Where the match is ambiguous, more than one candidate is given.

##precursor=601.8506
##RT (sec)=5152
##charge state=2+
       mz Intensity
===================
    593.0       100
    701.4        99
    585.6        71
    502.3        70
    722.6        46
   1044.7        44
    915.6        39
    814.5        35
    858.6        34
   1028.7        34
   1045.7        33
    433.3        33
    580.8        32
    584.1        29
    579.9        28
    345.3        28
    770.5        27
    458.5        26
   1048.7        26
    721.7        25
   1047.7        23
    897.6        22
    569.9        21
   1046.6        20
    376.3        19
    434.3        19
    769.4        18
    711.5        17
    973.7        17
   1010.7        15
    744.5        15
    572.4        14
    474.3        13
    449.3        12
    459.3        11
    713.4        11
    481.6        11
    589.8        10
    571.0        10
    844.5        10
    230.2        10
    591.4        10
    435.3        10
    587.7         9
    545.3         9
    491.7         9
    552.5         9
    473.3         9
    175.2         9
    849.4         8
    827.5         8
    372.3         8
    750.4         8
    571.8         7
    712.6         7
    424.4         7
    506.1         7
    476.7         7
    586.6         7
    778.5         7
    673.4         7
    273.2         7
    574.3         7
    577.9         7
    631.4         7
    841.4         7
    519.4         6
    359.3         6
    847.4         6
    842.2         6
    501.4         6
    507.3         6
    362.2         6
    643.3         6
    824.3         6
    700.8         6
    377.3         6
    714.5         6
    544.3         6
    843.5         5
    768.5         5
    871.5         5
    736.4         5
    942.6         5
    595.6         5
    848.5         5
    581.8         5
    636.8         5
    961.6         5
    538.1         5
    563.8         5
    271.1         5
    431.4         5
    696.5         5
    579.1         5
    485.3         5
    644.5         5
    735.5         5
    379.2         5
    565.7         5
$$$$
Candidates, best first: {"[+229.1629]-DNLELTLR": "99%"}
PTMs: a TMT 6/10/11-plex tag on the N-terminus | Chemical formula: C49[13C]4H92N13[15N]O17 | Monoisotopic mass: 1201.6869 Da | Cleavages seen: 7 of 7 | Protein: Centrosomal protein of 152 kDa (CEP152, O94986) | Residues: 741-748 | Measured neutral mass: 1201.687 Da | Order not fixed by the main ion series: none
What each peak is: {"175.2": "y1", "502.3": "y4", "631.4": "y5", "744.5": "y6", "858.6": "y7", "345.3": "b1", "459.3": "b2", "572.4": "b3", "701.4": "b4", "814.5": "b5", "915.6": "b6", "1028.7": "b7", "372.3": "y3-NH3", "897.6": "b6-H2O", "1010.7": "b7-H2O", "431.4": "a2", "544.3": "a3", "593.0": "precursor-H2O++"}

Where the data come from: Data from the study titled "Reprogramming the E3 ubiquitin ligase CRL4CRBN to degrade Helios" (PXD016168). Sample organism: Homo sapiens. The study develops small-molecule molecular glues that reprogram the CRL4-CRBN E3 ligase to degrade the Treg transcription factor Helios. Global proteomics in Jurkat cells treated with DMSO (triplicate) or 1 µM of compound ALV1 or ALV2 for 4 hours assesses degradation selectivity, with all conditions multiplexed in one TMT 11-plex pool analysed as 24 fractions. Conditions of this sample: run type: fraction series; strain: Jurkat; material: cells; health: T-cell acute lymphoblastic leukemia cell line; time: 4 hours; tmt channels: vehicle (DMSO) x3, ALV1 1 µM, ALV2 1 µM; fraction: 19. Enzymatic digestion was performed using trypsin. The instrument was Orbitrap Fusion Lumos, and the fragmentation method was CID. Fragments were measured at unit resolution, so match them within 0.5 m/z.